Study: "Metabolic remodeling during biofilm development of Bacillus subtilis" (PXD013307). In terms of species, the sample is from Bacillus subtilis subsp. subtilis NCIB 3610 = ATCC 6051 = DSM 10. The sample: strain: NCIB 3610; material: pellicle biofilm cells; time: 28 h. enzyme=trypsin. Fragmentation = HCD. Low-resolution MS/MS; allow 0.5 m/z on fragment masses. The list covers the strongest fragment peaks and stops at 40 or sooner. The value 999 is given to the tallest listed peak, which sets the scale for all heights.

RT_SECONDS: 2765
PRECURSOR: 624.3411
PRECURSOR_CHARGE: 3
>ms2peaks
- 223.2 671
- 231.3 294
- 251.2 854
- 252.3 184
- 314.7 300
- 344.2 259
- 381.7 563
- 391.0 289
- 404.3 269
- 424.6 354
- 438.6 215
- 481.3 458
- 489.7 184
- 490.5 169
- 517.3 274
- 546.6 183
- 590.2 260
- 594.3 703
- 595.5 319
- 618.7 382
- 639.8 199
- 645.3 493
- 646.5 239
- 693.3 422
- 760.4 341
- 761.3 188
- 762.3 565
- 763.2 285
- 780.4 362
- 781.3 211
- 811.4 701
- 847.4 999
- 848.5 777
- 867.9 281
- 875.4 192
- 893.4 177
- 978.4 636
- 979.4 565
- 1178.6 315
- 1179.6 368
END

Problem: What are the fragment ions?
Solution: 404.3 is y3 +TKR, 517.3 is y4 +L, 645.3 is y5 +Q, 760.4 is y6 +D, 847.4 is y7 +S, 978.4 is y8 +M, 489.7 is y8(2+), 546.6 is y9(2+) +L, 1178.6 is y10 +S, 590.2 is y10(2+), 639.8 is y11(2+) +V, 811.4 is y14(2+) +TEI, 867.9 is y15(2+) +L, 251.2 is b2 +HL, 481.3 is b4 +TE, 594.3 is b5 +I, 693.3 is b6 +V, 780.4 is b7 +S, 391.0 is b7(2+), 893.4 is b8 +L, 875.4 is b8-18, 223.2 is a2, 646.5 is y5 isotope, 761.3 is y6 isotope, 781.3 is b7 isotope

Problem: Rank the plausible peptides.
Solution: {"HLTEIVSLMSDQLTKR": "confident"}

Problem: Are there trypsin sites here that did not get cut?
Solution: The chain stayed uncut after K15, which makes 1.

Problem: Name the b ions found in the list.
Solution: b2, b4, b5, b6, b7 and b8.